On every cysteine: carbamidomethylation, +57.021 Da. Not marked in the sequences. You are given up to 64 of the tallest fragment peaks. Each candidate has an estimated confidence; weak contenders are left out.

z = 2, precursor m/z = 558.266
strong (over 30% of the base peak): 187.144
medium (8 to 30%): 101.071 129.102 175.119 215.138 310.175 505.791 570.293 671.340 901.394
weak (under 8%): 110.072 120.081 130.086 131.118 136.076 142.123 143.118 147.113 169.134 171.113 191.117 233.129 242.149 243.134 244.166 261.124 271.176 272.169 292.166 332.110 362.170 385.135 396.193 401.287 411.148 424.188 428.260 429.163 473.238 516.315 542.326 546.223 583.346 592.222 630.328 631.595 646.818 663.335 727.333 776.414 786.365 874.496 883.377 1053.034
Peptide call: TIDDTPYYK
Certainty: 99%
Competing matches: none
Modified residues: none; Chemical formula: C51H74N10O18; Calculated monoisotopic mass: 1114.5183 Da; Cleavages seen: 7 of 8; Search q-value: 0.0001; Order not fixed by the main ion series: T1-I2
Matched peaks: 129.102 y1-H2O, 130.086 y1-NH3, 136.076 immonium Y, 147.113 y1, 187.144 a2, 215.138 b2, 233.129 PY-CO internal, 261.124 PY internal, 292.166 y2-H2O, 310.175 y2, 332.110 DDT internal, 362.170 TPY internal, 424.188 PYY internal, 429.163 DDTP internal, 473.238 y3, 570.293 y4, 671.340 y5, 786.365 y6, 883.377 y7-H2O, 901.394 y7

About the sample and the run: Digestion: trypsin. Analysis was carried out on Q Exactive.